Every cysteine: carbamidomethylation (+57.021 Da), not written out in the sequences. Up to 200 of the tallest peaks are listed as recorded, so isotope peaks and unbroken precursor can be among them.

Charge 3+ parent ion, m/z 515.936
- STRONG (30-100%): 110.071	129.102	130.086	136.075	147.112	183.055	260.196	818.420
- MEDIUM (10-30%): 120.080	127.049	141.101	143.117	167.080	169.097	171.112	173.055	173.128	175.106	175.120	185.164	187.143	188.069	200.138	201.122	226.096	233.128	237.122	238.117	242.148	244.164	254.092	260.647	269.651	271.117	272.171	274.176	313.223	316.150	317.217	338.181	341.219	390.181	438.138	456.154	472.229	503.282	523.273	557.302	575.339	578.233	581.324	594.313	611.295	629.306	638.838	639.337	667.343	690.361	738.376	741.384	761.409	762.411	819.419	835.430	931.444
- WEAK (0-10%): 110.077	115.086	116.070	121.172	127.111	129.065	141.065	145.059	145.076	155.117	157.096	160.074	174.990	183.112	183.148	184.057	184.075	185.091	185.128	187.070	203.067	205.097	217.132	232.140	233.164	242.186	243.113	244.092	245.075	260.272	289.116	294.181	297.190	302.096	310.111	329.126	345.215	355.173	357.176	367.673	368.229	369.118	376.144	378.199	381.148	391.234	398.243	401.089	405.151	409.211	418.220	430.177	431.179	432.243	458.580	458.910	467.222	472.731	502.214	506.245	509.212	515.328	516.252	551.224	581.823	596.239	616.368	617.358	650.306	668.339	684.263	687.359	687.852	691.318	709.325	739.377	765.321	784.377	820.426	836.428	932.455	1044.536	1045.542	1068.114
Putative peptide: KAPACTVSDLADGLK
ID confidence: 99%
Modifications: only the fixed ones
Explained intensity: 22%
Bond coverage: 11 of 14
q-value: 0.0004
Source protein: UDP-glucose 4-epimerase (capD, A0A0K2GG11)
Position in protein: 228-242
Species: Nitrospira moscoviensis
Residues the ladder does not order: K1-A2, C5-T6, S8-D9
Matched peaks: 129.102 = y1-H2O, 130.086 = y1-NH3, 147.112 = y1, 183.112 = b2-NH3, 200.138 = b2, 242.186 = y2-H2O, 260.196 = y2, 297.190 = b3, 317.217 = y3, 368.229 = b4, 432.243 = y4, 503.282 = y5, 611.295 = b6-H2O, 616.368 = y6, 629.306 = b6, 818.420 = y8, 819.419 = y8 isotope, 820.426 = y8 2nd isotope

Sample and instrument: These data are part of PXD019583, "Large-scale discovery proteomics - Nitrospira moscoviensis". In terms of species, the sample is from Nitrospira moscoviensis. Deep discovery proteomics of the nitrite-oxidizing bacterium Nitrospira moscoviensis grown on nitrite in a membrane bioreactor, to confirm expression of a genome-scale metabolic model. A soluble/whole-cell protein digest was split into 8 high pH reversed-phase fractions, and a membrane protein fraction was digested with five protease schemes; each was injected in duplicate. Conditions of this sample: run type: fraction series; strain: M-1; genome: NZ_CP011801.1; material: cells; medium: NOB mineral salts medium with nitrite; setting: membrane bioreactor, steady state; extract: soluble protein fraction, high pH reversed-phase fractionated; fraction: high pH fraction 3. Peptides were generated by digestion with trypsin. The spectra were recorded on Q Exactive.